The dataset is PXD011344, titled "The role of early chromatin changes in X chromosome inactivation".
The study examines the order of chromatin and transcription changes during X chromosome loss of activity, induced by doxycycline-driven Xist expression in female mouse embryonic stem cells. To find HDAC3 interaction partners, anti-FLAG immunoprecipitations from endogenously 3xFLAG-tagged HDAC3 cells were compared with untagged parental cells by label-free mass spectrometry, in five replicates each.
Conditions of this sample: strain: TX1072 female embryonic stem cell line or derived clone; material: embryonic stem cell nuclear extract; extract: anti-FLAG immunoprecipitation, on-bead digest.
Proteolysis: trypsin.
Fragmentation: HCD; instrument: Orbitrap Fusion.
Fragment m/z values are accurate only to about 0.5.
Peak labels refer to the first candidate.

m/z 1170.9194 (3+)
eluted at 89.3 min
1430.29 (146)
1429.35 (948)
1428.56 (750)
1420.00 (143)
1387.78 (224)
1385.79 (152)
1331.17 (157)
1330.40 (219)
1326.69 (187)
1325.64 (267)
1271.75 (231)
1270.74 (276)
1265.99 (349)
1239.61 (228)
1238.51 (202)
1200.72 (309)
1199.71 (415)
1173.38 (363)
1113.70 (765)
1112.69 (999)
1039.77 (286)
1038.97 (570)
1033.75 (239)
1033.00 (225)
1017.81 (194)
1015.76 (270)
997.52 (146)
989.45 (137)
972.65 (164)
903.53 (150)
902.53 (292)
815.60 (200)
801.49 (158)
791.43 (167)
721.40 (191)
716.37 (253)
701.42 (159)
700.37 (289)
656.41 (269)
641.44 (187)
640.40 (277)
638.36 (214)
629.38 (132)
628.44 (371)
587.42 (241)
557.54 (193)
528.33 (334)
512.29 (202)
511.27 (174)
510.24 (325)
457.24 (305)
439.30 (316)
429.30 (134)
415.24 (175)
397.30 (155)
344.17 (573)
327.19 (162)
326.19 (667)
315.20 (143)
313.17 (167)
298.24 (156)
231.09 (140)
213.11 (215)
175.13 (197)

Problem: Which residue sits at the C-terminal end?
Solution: R (arginine).

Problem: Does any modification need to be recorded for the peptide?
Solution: Negative.

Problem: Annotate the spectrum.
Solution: 175.13 is y1 +R, 587.42 is y5, 716.37 is y6 +E, 815.60 is y7 +V, 902.53 is y8 +S, 1015.76 is y9 +L, 1112.69 is y10 +P, 1199.71 is y11 +S, 1270.74 is y12 +A, 1385.79 is y13 +D, 1265.99 is y23^2, 1330.40 is y24^2 +E, 1428.56 is y26^2 +PV, 231.09 is b2 +ET, 344.17 is b3 +L, 457.24 is b4 +L, 528.33 is b5 +A, 656.41 is b6 +Q, 512.29 is y4-18, 997.52 is y9-18, 213.11 is b2-18, 326.19 is b3-18, 439.30 is b4-18, 510.24 is b5-18, 638.36 is b6-18, 1239.61 is b23-18^2, 429.30 is a4, 628.44 is a6, 903.53 is y8 13C, 1113.70 is y10 13C, 1200.72 is y11 13C, 1271.75 is y12 13C

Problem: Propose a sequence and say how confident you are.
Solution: ETLLAQPVEWKPSGTEQCQDASPLSVEGELLR
Match probability: 0.99

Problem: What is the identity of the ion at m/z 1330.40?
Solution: The peak at m/z 1330.40 is y24^2: the last 24 residues (EWKPSGTEQCQDASPLSVEGELLR), charge 2+.

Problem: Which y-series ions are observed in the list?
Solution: y1, y5, y6, y7, y8, y9, y10, y11, y12, y13, y23, y24 and y26.